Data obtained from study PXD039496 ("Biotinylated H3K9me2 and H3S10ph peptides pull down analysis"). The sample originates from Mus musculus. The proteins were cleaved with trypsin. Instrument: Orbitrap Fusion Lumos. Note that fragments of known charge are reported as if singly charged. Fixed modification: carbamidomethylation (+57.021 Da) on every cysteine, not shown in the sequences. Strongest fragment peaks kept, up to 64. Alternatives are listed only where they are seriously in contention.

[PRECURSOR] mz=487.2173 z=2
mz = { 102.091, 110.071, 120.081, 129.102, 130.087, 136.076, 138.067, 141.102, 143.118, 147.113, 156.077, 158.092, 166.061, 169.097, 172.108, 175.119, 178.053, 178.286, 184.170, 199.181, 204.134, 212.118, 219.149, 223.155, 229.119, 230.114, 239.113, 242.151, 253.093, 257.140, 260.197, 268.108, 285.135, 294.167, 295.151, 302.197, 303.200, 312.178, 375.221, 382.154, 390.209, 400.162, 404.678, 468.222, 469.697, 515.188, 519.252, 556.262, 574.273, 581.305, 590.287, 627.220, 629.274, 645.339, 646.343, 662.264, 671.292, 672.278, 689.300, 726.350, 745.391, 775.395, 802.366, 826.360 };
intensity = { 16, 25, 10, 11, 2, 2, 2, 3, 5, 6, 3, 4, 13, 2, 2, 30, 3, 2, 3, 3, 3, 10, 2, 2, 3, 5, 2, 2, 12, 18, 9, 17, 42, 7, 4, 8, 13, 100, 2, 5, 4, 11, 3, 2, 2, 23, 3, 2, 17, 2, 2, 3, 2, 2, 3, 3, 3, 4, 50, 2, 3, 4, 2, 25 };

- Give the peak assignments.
  y(1) (175.119), y(2) (312.178), y(4) (574.273), y(5) (689.300), y(6) (826.360), b(2) (285.135), b(3) (400.162), b(5) (662.264), y(1)-NH3 (158.092), y(2)-H2O (294.167), y(2)-NH3 (295.151), y(4)-H2O (556.262), y(5)-H2O (671.292), y(5)-NH3 (672.278), y(6)-H2O(2+) (404.678), b(3)-H2O (382.154), a(2) (257.140), internal HD (253.093), internal HDFD (515.188), imm. H (110.071), imm. F (120.081)

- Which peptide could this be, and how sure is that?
  * FHDFDHR, probability 0.99

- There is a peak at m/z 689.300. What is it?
  m/z 689.300, ion y(5), the last 5 residues (DFDHR), charge 1+.